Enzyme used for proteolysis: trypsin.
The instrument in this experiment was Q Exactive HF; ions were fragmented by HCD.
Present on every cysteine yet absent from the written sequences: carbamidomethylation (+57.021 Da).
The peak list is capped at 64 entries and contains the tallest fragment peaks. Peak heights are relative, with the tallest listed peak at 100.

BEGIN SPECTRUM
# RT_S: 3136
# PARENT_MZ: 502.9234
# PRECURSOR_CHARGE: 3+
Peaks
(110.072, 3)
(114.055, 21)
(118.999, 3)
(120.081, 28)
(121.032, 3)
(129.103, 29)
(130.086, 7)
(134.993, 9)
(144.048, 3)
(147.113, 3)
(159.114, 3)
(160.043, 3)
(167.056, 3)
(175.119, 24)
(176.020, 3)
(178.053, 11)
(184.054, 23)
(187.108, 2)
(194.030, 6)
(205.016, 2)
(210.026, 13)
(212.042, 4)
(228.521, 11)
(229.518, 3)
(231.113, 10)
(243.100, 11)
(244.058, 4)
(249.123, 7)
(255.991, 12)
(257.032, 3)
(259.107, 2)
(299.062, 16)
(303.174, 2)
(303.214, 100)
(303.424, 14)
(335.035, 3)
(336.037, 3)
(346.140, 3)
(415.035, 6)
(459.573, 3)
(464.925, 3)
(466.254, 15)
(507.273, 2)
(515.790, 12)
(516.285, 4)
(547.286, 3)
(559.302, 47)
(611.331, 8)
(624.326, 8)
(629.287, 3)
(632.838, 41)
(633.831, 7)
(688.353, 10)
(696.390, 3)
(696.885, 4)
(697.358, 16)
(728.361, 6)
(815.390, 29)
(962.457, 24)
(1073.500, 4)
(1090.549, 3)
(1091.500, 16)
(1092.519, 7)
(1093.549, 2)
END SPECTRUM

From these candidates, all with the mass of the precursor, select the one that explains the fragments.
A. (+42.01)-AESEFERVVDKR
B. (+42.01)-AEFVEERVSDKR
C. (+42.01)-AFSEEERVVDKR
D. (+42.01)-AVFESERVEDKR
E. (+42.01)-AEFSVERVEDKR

(+42.01)-AEFSVERVEDKR, choice E. Ion matches (b and y): 6 for A, 7 for B, 5 for C, 6 for D and 10 for E.

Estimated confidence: 99%
Labelled peaks: 175.119: y(1), 303.214: y(2), 547.286: y(4), 466.254: y(7)^2+, 515.790: y(8)^2+, 559.302: y(9)^2+, 632.838: y(10)^2+, 697.358: y(11)^2+, 114.055: b(1), 243.100: b(2), 507.273: y(8)-NH3^2+, 624.326: y(10)-NH3^2+, 688.353: y(11)-H2O^2+, 159.114: int. SV-CO, 187.108: int. SV, 120.081: imm. F